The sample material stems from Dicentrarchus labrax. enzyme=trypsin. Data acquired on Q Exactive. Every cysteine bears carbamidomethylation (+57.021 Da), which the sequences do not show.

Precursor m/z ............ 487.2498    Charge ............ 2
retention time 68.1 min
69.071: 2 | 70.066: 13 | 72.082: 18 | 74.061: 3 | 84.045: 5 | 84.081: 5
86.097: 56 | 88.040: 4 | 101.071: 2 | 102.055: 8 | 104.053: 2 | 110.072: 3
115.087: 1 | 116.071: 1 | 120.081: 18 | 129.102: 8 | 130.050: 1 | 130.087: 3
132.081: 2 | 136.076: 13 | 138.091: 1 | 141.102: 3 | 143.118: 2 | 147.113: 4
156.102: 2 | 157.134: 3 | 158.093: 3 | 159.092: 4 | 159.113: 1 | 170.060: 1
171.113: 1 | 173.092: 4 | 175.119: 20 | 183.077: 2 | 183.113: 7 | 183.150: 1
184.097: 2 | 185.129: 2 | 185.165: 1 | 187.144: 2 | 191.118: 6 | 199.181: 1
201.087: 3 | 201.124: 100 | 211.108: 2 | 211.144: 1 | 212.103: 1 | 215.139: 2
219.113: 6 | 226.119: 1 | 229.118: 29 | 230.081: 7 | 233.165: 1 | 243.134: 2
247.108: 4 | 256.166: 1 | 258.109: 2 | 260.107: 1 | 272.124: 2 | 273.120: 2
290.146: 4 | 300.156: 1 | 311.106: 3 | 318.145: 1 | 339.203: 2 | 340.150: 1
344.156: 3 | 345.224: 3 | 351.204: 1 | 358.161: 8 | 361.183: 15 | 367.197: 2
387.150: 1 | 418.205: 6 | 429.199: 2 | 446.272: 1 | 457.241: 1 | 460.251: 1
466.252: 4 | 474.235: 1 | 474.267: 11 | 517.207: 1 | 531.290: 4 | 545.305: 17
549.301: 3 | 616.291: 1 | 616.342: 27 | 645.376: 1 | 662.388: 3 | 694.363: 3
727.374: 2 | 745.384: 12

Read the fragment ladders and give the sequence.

A neutral mass of 972.485 Da follows from the precursor at m/z 487.2498 with charge 2+.

y ladder from the C-terminus, baseline water + proton = 19.018:
y1 175.119: +156.101 = R
y2 290.146: +115.027 = D
y3 361.183: +71.037 = A
y4 474.267: +113.084 = L/I
y5 545.305: +71.038 = A
y6 616.342: +71.037 = A
y7 745.384: +129.042 = E
From: last y ion; to: whole peptide (MH+); difference: 228.11 = a gap that fits D + L/I, or E + V, or M + P (order open)

b ladder (N-terminus first), start = proton (1.007):
b2 229.118: +228.111 = a gap that fits D + L/I, or E + V, or M + P (order open)
b3 358.161: +129.043 = E
b4 429.199: +71.038 = A

Sequence with mass gaps: <gap 228.111>EAALADR. L stands for leucine or isoleucine, which have the same mass.

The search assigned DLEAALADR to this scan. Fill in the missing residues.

- DL: calculated 228.111, observed 228.111
Calculated mass 972.488 Da; observed 972.485 Da.

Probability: 99%
Peak annotations: 84.045 = imm E-H2O, 86.097 = imm L/I, 88.040 = a(1), 102.055 = imm E, 157.134 = internal AL-CO, 158.093 = y(1)-NH3, 173.092 = internal EA-CO, 175.119 = y(1), 183.077 = internal EA-H2O, 185.129 = internal AL, 201.087 = internal EA, 201.124 = a(2), 211.108 = b(2)-H2O, 215.139 = internal LE-CO, 229.118 = b(2), 243.134 = internal LE, 256.166 = internal AAL, 272.124 = internal EAA, 273.120 = y(2)-NH3, 290.146 = y(2), 300.156 = internal LAD, 340.150 = b(3)-H2O, 344.156 = y(3)-NH3, 358.161 = b(3), 361.183 = y(3), 429.199 = b(4), 457.241 = y(4)-NH3, 474.267 = y(4), 545.305 = y(5), 616.342 = y(6), 727.374 = y(7)-H2O, 745.384 = y(7)